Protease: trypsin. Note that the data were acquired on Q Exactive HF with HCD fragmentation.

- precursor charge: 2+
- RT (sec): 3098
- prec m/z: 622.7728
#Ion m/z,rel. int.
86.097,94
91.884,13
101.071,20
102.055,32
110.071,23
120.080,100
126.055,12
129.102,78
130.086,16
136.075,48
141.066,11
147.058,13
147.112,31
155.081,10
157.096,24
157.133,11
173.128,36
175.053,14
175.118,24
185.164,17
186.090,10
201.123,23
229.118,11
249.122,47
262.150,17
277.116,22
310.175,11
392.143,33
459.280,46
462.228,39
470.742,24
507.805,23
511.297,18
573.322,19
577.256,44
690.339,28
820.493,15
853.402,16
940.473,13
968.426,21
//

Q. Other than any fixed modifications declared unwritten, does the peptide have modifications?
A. Modified: yes (deamidation on N6).

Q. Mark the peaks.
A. 175.118 = y1 +R, 262.150 = y2 +S, 462.228 = y4 +AE, 577.256 = y5 +N(deam), 690.339 = y6 +L, 853.402 = y7 +Y, 968.426 = y8 +D, 277.116 = b2 +FE, 392.143 = b3 +D, 249.122 = a2, 201.123 = int LN(deam)-28, 229.118 = int LN(deam), 86.097 = L/I immonium, 102.055 = E immonium, 120.080 = F immonium, 136.075 = Y immonium

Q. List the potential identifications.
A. FEDYLN(deam)AESR [0.99]

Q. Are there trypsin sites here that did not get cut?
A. No site was missed.

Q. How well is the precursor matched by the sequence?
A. Against the calculated m/z of 622.7751, the error is -3.7 ppm.

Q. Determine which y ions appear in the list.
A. y1, y2, y4, y5, y6, y7 and y8.